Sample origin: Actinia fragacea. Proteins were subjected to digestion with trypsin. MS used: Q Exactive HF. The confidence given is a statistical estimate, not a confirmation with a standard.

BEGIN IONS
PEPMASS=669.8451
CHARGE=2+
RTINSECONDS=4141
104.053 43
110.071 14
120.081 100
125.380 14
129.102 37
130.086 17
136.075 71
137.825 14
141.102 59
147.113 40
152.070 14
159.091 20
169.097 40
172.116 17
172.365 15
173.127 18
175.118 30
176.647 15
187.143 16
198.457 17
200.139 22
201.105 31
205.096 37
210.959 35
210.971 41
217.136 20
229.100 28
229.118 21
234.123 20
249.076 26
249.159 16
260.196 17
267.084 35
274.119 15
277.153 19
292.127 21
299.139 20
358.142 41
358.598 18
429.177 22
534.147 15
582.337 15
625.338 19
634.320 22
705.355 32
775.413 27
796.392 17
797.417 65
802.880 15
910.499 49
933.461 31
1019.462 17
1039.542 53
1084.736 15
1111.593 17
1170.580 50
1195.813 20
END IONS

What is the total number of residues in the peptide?
12 residues long.

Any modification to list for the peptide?
None.

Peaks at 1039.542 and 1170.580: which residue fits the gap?
The gap amounts to 131.038; the matching residue is methionine (M) at residue mass 131.040.

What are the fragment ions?
imm. M	104.05
imm. F	120.08
y1-H2O	129.10
y1-NH3	130.09
a2	141.10
y1	147.11
b2	169.10
y2	260.20
int. PME	358.14
b4	429.18
y5	625.34
y11²⁺	634.32
y7	797.42
y8	910.50
y9	1039.54
y10	1170.58

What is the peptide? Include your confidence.
APMELTASMFLK (0.99)

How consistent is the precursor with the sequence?
The error is +2.5 ppm relative to the theoretical m/z of 669.8434.

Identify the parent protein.
Eukaryotic translation initiation factor 3 subunit C (LOC116296209, A0A6P8I552, Actinia tenebrosa), residues 235 to 246.

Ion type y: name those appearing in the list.
y1, y2, y5, y7, y8, y9, y10 and y11.